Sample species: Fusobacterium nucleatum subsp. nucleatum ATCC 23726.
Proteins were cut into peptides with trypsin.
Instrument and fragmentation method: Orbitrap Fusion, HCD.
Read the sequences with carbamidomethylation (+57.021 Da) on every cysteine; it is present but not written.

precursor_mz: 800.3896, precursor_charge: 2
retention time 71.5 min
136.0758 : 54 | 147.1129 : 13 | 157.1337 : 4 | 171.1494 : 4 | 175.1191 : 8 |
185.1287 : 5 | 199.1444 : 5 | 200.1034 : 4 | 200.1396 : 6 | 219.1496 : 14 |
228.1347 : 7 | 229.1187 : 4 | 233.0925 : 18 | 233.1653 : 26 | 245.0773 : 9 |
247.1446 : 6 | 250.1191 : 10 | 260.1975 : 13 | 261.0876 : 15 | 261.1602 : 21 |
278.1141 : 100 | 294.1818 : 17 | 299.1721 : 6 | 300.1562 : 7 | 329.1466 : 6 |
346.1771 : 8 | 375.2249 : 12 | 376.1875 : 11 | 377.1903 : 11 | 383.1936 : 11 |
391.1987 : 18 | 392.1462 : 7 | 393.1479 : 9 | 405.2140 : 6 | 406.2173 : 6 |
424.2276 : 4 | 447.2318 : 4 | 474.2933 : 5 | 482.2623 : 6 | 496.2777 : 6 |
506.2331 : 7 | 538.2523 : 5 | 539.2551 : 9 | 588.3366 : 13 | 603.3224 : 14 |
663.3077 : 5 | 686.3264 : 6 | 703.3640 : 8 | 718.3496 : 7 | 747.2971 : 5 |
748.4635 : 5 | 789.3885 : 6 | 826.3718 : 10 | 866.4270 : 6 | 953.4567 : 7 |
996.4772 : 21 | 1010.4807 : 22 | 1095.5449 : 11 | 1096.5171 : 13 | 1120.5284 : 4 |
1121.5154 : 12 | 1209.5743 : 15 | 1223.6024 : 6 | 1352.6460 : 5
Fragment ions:
y1: 147.1129
y2: 260.1975
y3: 375.2249
y4: 474.2933
y5: 588.3366
y6: 703.3640
y7: 866.4270
y8: 953.4567
y9: 1010.4807
y11: 1209.5743
b2: 278.1141
b3: 391.1987
y10-18: 1120.5284
y10-17: 1121.5154
b2-17: 261.0876
a2: 250.1191
IA-28 internal: 157.1337
IA internal: 185.1287
AQ internal: 200.1034
NI-28 internal: 200.1396
NI internal: 228.1347
DL internal: 229.1187
NIA internal: 299.1721
DNV internal: 329.1466
imm. Y: 136.0758
Best candidate: YNIAQGSYDNVDLK 0.99
Monoisotopic mass: 1598.7577 Da; Error: +4.4 ppm; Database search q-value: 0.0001; Measured neutral mass: 1598.765 Da; Order taken from the database: Y1-N2, A4-Q5